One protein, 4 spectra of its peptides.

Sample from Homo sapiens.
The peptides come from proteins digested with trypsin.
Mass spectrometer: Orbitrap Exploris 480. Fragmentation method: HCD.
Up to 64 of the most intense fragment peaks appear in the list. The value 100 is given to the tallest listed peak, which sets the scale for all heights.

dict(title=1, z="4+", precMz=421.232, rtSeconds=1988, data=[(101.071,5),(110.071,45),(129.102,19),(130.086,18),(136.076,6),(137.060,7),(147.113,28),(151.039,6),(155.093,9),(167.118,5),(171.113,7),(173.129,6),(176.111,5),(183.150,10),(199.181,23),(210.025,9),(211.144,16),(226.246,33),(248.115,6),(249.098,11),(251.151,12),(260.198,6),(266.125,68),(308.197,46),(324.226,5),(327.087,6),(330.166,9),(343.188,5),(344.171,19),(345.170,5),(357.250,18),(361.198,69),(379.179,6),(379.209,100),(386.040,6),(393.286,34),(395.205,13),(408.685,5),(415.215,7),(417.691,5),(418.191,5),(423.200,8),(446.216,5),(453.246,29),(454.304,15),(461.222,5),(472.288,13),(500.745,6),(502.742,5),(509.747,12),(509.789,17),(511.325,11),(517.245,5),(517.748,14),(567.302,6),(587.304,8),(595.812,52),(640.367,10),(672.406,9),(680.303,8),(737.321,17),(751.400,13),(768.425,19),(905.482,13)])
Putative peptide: HQLLGDLHQEGPPLK
Reliability: 99%
Marked peaks:
y1: 147.113
y2: 260.198
y3: 357.250
y4: 454.304
y5: 511.325
y6: 640.367
y7: 768.425
y8: 905.482
y8^2: 453.246
y9^2: 509.789
y10^2: 567.302
y11^2: 595.812
b2: 266.125
b3: 379.209
y1-H2O: 129.102
y1-NH3: 130.086
y7-NH3: 751.400
y11-NH3^2: 587.304
b2-H2O: 248.115
b2-NH3: 249.098
b3-H2O: 361.198
internal LG: 171.113
internal PL-CO: 183.150
internal PL: 211.144
internal LH: 251.151
internal PPL: 308.197
internal GDLH: 423.200
imm Q: 101.071
imm H: 110.071

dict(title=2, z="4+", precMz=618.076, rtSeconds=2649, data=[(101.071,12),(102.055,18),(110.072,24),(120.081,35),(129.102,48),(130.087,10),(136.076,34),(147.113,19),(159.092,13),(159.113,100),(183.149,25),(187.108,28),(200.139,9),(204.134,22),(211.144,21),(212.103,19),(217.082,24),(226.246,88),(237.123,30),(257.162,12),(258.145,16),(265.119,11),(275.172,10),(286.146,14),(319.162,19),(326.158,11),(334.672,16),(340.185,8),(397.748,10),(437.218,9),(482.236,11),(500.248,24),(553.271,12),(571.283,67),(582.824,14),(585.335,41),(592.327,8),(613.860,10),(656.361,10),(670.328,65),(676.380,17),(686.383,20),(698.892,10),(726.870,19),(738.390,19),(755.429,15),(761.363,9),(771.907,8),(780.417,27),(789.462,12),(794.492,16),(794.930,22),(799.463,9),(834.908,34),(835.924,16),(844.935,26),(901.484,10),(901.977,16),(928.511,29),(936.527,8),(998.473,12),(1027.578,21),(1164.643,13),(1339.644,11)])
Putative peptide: AKGQDAPLEFTFHVEITPNVQK
Reliability: 99%
Marked peaks:
y1: 147.113
y2: 275.172
y5: 585.335
y6: 686.383
y7: 799.463
y8: 928.511
y9: 1027.578
y10: 1164.643
y10^2: 582.824
y11^2: 656.361
y13^2: 780.417
y14^2: 844.935
y15^2: 901.484
y19^3: 738.390
b2: 200.139
b3: 257.162
b5: 500.248
b6: 571.283
b6^2: 286.146
b7^2: 334.672
b15^2: 835.924
y1-H2O: 129.102
y1-NH3: 130.087
y2-NH3: 258.145
y13-NH3^2: 771.907
b3-H2O^2: 120.081
b5-H2O: 482.236
b6-H2O: 553.271
b7-NH3^2: 326.158
internal PL-CO: 183.149
internal PL: 211.144
internal PN: 212.103
internal PLE: 340.185
imm Q: 101.071
imm E: 102.055
imm H: 110.072
y15^2 13C: 901.977

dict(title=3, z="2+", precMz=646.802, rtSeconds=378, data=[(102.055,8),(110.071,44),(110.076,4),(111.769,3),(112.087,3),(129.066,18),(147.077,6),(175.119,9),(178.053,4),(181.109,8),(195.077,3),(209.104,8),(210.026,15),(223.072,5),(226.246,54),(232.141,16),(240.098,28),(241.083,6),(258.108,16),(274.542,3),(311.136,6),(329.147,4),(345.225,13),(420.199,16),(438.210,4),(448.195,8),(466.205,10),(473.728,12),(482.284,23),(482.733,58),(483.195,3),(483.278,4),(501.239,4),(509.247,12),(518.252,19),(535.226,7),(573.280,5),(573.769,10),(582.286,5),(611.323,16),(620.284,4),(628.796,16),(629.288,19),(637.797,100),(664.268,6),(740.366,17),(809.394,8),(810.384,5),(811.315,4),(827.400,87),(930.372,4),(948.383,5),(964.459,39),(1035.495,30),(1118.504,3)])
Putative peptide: EQAHSEEHLGR
Reliability: 99%
Marked peaks:
y1: 175.119
y2: 232.141
y3: 345.225
y4: 482.284
y5: 611.323
y6: 740.366
y7: 827.400
y8: 964.459
y8^2: 482.733
y9: 1035.495
y9^2: 518.252
y10^2: 582.286
b2: 258.108
b3: 329.147
b4: 466.205
b7: 811.315
b8: 948.383
y7-H2O: 809.394
y7-NH3: 810.384
y8-H2O^2: 473.728
y9-H2O^2: 509.247
y10-H2O^2: 573.280
y10-NH3^2: 573.769
b2-H2O: 240.098
b2-NH3: 241.083
b3-H2O: 311.136
b4-H2O: 448.195
b5-H2O: 535.226
b6-H2O: 664.268
b8-H2O: 930.372
a1: 102.055
a4: 438.210
p-H2O^2: 637.797
internal AH-CO: 181.109
internal AH: 209.104
imm H: 110.071
imm R-NH3: 112.087

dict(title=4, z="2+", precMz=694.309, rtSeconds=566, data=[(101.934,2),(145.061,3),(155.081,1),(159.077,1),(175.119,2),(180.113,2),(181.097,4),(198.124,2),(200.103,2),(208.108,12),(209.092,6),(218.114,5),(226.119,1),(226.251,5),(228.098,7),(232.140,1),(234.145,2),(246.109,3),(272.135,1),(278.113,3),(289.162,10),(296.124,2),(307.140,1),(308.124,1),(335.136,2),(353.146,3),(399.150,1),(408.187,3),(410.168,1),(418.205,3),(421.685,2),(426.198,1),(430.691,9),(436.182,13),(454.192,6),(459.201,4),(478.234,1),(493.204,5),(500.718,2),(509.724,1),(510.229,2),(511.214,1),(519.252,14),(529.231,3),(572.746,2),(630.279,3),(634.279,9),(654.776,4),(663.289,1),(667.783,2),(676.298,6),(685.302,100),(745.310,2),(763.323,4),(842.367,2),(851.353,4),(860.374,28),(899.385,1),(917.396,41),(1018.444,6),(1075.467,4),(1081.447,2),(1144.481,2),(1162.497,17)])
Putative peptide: QPSGTGPEDTEGGR
Reliability: 99%
Marked peaks:
y1: 175.119
y2: 232.140
y3: 289.162
y4: 418.205
y5: 519.252
y6: 634.279
y7: 763.323
y8: 860.374
y8^2: 430.691
y9: 917.396
y9^2: 459.201
y10: 1018.444
y10^2: 509.724
y11: 1075.467
y12: 1162.497
y13^2: 630.279
b2: 226.119
y3-NH3: 272.135
y7-H2O: 745.310
y8-H2O: 842.367
y8-H2O^2: 421.685
y9-H2O: 899.385
y10-H2O^2: 500.718
y11-H2O^2: 529.231
y12-H2O: 1144.481
y12-H2O^2: 572.746
b2-H2O: 208.108
b2-NH3: 209.092
b3-NH3: 296.124
b4-NH3: 353.146
b5-NH3: 454.192
b6-H2O: 510.229
b6-NH3: 511.214
b9-H2O: 851.353
b11-H2O: 1081.447
a2: 198.124
p-H2O^2: 685.302
internal SG: 145.061
internal GP: 155.081
internal GT: 159.077
internal SGT-H2O: 228.098
internal SGT: 246.109
internal GPED: 399.150

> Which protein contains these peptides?
Microtubule-associated protein tau (MAPT, P10636).

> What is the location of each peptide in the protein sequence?
QPSGTGPEDTEGGR (169-182), HQLLGDLHQEGPPLK (190-204), AKGQDAPLEFTFHVEITPNVQK (292-313), EQAHSEEHLGR (314-324).

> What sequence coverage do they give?
Covered residues: 62/758 (8%).